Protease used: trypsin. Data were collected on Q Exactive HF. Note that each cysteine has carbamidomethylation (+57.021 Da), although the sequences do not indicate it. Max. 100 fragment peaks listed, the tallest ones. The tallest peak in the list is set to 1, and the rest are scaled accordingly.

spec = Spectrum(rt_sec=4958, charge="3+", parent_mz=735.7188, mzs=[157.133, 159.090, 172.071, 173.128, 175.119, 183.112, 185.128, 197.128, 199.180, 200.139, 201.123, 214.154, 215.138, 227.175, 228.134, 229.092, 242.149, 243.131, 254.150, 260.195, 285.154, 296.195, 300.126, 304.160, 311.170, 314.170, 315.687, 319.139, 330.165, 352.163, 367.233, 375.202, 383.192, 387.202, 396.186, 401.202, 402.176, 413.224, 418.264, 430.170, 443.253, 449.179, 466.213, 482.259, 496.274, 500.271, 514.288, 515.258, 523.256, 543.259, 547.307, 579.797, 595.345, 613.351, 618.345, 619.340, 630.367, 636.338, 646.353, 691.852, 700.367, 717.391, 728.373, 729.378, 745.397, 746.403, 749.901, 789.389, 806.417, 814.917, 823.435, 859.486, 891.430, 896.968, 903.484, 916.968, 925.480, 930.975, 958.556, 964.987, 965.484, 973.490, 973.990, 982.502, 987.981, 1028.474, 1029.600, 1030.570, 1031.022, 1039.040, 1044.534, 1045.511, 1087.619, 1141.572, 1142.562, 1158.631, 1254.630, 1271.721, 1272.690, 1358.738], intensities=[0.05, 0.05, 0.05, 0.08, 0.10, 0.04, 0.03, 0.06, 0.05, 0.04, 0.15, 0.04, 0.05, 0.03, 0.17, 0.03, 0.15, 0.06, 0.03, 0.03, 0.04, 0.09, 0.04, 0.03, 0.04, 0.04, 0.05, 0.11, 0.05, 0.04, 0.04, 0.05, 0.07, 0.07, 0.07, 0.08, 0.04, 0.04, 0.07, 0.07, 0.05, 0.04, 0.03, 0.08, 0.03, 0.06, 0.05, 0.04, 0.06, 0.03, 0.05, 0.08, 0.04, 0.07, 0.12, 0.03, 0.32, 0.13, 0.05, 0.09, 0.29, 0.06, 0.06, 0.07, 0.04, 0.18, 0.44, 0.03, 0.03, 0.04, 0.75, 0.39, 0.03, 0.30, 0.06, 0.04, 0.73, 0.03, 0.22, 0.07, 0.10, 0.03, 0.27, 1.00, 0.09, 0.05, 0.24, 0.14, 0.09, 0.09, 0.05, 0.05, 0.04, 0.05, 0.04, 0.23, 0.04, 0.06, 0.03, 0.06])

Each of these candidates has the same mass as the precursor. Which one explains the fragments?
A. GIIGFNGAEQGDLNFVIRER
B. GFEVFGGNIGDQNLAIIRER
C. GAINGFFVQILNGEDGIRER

The answer is C, GAINGFFVQILNGEDGIRER.

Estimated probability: 99%
Fragment assignments: 157.133 internal AI-CO, 172.071 internal NG, 175.119 y(1), 185.128 internal AI, 199.180 internal IL-CO, 200.139 internal IN-CO, 214.154 a(3), 227.175 internal IL, 228.134 internal IN, 242.149 b(3), 285.154 internal ING, 304.160 y(2), 315.687 y(5)^2+, 319.139 internal NGF, 352.163 internal GFF, 375.202 internal FVQ, 396.186 b(5)-NH3, 523.256 y(9)^2+, 543.259 b(6)-NH3, 579.797 y(10)^2+, 630.367 y(5), 636.338 y(11)^2+, 691.852 y(12)-NH3^2+, 700.367 y(12)^2+, 728.373 y(6)-NH3, 745.397 y(6), 749.901 y(13)^2+, 789.389 b(8)-NH3, 806.417 b(8), 814.917 y(14)-NH3^2+, 823.435 y(14)^2+, 896.968 y(15)^2+, 916.968 y(16)-NH3^2+, 925.480 y(16)^2+, 973.490 y(17)-H2O^2+, 973.990 y(17)-NH3^2+, 982.502 y(17)^2+, 1028.474 y(9)-NH3, 1039.040 y(18)^2+, 1254.630 y(11)-NH3